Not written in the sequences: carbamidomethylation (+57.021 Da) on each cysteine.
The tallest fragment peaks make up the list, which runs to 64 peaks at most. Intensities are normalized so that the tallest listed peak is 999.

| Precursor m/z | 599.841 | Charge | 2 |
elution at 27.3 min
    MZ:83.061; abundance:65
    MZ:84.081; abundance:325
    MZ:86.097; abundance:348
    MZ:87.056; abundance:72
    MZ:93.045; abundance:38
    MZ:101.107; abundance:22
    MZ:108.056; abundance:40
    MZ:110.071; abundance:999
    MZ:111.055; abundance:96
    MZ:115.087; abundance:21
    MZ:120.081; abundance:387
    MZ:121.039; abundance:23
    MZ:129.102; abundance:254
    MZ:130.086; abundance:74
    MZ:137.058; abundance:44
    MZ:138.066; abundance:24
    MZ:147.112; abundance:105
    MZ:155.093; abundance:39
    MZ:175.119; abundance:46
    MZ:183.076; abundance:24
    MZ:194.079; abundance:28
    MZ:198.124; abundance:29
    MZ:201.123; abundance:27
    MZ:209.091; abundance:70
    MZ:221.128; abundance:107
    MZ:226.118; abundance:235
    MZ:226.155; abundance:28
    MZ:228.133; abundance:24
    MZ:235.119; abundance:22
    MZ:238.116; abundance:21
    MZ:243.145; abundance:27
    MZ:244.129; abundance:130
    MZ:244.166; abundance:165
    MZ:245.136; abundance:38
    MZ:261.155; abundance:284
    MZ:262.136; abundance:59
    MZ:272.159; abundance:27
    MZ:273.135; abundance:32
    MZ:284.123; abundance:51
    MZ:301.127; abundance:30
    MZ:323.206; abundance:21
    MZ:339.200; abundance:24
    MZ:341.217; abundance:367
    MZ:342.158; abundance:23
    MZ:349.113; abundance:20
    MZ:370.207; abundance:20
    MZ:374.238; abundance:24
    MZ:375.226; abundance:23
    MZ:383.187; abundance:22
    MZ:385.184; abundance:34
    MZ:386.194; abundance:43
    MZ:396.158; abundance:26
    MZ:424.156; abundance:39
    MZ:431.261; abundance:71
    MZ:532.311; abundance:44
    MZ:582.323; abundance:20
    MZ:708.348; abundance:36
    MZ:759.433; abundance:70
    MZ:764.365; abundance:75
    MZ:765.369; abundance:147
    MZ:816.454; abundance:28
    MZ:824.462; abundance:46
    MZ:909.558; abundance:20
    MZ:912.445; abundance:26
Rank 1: not identified

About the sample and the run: Species: Homo sapiens. Sample details: strain: A549; material: cells; extract: PGAM1 immunoprecipitate, in-gel digest. Proteins were cut into peptides with trypsin. Fragmentation by HCD; spectra measured on Q Exactive HF.